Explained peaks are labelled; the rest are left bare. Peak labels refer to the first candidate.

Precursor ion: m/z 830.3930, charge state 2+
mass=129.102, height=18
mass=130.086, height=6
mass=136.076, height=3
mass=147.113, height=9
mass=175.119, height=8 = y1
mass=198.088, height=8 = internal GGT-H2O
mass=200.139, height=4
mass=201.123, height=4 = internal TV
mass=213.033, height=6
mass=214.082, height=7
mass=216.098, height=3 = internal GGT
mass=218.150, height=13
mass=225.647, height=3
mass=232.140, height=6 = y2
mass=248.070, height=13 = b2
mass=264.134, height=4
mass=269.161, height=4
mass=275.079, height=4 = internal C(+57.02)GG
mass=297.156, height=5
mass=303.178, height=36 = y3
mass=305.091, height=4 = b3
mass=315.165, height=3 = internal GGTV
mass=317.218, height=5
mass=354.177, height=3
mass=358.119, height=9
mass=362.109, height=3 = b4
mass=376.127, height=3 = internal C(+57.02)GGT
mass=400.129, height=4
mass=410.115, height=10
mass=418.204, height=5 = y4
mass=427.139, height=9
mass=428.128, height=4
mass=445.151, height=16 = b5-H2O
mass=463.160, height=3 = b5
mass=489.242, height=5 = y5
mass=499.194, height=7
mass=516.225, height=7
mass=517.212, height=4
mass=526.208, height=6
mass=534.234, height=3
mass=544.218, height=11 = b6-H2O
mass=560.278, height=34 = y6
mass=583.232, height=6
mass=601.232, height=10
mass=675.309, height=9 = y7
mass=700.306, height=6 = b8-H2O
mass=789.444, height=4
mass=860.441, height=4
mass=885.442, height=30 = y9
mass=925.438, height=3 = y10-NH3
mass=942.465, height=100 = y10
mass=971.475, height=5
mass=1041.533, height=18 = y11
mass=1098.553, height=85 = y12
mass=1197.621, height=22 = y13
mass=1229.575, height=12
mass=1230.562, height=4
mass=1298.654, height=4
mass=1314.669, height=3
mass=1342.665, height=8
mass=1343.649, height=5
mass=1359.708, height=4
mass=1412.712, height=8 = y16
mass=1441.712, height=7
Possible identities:
* SC(+57.02)GGTVGVGPLDAADAGR	firm
Chemical formula: C66H110N22O26S
Calculated mass: 1658.7682 Da
Error: +1.9 ppm
Precursor neutral mass: 1658.771 Da
Order not shown by the fragments: S1-C2, P10-L11

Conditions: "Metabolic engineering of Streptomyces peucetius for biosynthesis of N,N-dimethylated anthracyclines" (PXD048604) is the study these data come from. Organism: Streptomyces peucetius subsp. caesius. The enzyme used for digestion was trypsin. Setup: Q Exactive HF, HCD.